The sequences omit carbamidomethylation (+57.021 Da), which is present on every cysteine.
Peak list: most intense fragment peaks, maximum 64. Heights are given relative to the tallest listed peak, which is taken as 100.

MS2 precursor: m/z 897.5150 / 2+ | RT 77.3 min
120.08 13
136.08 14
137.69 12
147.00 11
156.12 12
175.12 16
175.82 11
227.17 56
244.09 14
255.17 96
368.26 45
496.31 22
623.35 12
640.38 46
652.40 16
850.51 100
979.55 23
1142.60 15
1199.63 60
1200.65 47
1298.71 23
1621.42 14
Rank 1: [+42.0106]-VLIQVGYEPLPPTIGR (85%)
Molecular formula: C84H136N20O23 | Precursor mass error: +3.7 ppm | Matched intensity: 80% | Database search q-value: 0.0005 | Organism: Homo sapiens | Residues whose order the peaks leave open: V1-L2, P9-L10, P11-G15
Fragment ions: 175.12 is y1, 640.38 is y6, 850.51 is y8, 979.55 is y9, 1142.60 is y10, 1199.63 is y11, 1298.71 is y12, 255.17 is b2, 368.26 is b3, 496.31 is b4, 652.40 is b6, 623.35 is y6-NH3, 227.17 is a2, 136.08 is imm Y

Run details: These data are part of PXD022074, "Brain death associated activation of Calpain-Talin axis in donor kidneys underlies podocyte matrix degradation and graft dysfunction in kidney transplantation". The origin of the sample is Homo sapiens. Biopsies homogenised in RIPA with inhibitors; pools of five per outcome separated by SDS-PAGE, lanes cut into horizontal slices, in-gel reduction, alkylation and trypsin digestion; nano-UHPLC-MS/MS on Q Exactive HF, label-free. Sample conditions: run type: fraction series; material: kidney cortex biopsy, pooled; fraction: gel slice 17. Digested with trypsin. MS instrument: Q Exactive HF.